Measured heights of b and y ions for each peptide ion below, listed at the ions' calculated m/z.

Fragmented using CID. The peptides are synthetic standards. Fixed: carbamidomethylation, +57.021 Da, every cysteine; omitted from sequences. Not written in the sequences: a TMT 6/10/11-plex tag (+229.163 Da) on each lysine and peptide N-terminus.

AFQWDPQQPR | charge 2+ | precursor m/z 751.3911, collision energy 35
1. 272.172 (1%) (y(2))
2. 301.207 (2%) (b(1))
3. 448.276 (2%) (b(2))
4. 576.334 (4%) (b(3))
5. 625.342 (100%) (y(5))
6. 740.369 (5%) (y(6))
7. 762.414 (2%) (b(4))
8. 877.441 (94%) (b(5))
9. 926.448 (2%) (y(7))
10. 1054.506 (1%) (y(8))
11. 1201.575 (2%) (y(9))
12. 1230.610 (3%) (b(8))

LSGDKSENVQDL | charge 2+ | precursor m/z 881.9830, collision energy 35
1. 343.254 (2%) (b(1))
2. 430.286 (2%) (b(2))
3. 474.256 (1%) (y(4))
4. 487.308 (1%) (b(3))
5. 523.816 (1%) (b(6)++)
6. 588.299 (8%) (y(5))
7. 602.335 (17%) (b(4))
8. 638.833 (1%) (y(9)++)
9. 645.359 (19%) (b(8)++)
10. 694.893 (19%) (b(9)++)
11. 758.922 (18%) (b(10)++)
12. 804.373 (2%) (y(7))
13. 816.436 (100%) (b(11)++)
14. 1046.625 (1%) (b(6))
15. 1161.631 (13%) (y(8))
16. 1175.667 (2%) (b(7))
17. 1289.710 (2%) (b(8))
18. 1333.680 (2%) (y(10))
19. 1388.779 (2%) (b(9))
20. 1420.712 (4%) (y(11))

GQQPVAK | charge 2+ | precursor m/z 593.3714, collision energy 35
1. 287.192 (8%) (b(1))
2. 322.221 (2%) (y(4)++)
3. 376.276 (25%) (y(1))
4. 386.250 (3%) (y(5)++)
5. 415.250 (32%) (b(2))
6. 447.313 (28%) (y(2))
7. 450.279 (5%) (y(6)++)
8. 543.309 (93%) (b(3))
9. 546.381 (10%) (y(3))
10. 640.362 (6%) (b(4))
11. 643.434 (100%) (y(4))
12. 739.430 (19%) (b(5))
13. 771.493 (11%) (y(5))
14. 810.467 (16%) (b(6))
15. 899.551 (4%) (y(6))

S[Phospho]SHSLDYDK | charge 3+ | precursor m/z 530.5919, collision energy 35
1. 311.133 (11%) (b(3)++)
2. 327.687 (1%) (y(3)++)
3. 354.649 (12%) (b(4)++)
4. 376.276 (21%) (y(1))
5. 397.169 (8%) (b(1))
6. 411.191 (7%) (b(5)++)
7. 468.705 (100%) (b(6)++)
8. 484.201 (45%) (b(2))
9. 485.258 (2%) (y(6)++)
10. 491.303 (26%) (y(2))
11. 550.237 (6%) (b(7)++)
12. 597.304 (4%) (y(8)++)
13. 607.750 (12%) (b(8)++)
14. 621.260 (6%) (b(3))
15. 654.366 (33%) (y(3))
16. 708.292 (2%) (b(4))
17. 769.393 (31%) (y(4))
18. 882.477 (5%) (y(5))
19. 936.403 (1%) (b(6))
20. 969.509 (3%) (y(6))

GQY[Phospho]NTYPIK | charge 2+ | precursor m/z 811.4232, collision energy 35
1. 287.192 (2%) (b(1))
2. 375.242 (2%) (y(4)++)
3. 376.276 (44%) (y(1))
4. 415.250 (3%) (b(2))
5. 489.360 (3%) (y(2))
6. 586.413 (100%) (y(3))
7. 658.280 (3%) (b(3))
8. 749.476 (26%) (y(4))
9. 772.323 (62%) (b(4))
10. 850.524 (11%) (y(5))
11. 873.371 (7%) (b(5))
12. 964.567 (5%) (y(6))
13. 1036.434 (36%) (b(6))
14. 1133.487 (2%) (b(7))
15. 1207.596 (3%) (y(7))
16. 1246.571 (24%) (b(8))

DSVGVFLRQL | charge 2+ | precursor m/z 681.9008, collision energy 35
1. 260.160 (1%) (y(2))
2. 345.197 (34%) (b(1))
3. 416.262 (5%) (y(3))
4. 432.229 (17%) (b(2))
5. 509.806 (2%) (y(9)++)
6. 529.346 (8%) (y(4))
7. 531.298 (21%) (b(3))
8. 552.324 (100%) (b(8)++)
9. 588.319 (33%) (b(4))
10. 616.353 (27%) (b(9)++)
11. 676.414 (9%) (y(5))
12. 687.387 (28%) (b(5))
13. 775.482 (6%) (y(6))
14. 832.504 (32%) (y(7))
15. 834.456 (43%) (b(6))
16. 931.572 (15%) (y(8))
17. 947.540 (24%) (b(7))
18. 1018.604 (53%) (y(9))
19. 1103.641 (2%) (b(8))

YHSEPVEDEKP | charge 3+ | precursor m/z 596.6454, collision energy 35
1. 373.687 (21%) (b(4)++)
2. 422.214 (21%) (b(5)++)
3. 471.748 (32%) (b(6)++)
4. 473.328 (26%) (y(2))
5. 521.785 (47%) (y(7)++)
6. 530.292 (11%) (b(2))
7. 536.269 (53%) (b(7)++)
8. 602.371 (16%) (y(3))
9. 658.304 (42%) (b(9)++)
10. 717.398 (21%) (y(4))
11. 746.367 (100%) (b(4))
12. 836.933 (11%) (b(10)++)
13. 846.441 (32%) (y(5))
14. 1042.562 (5%) (y(7))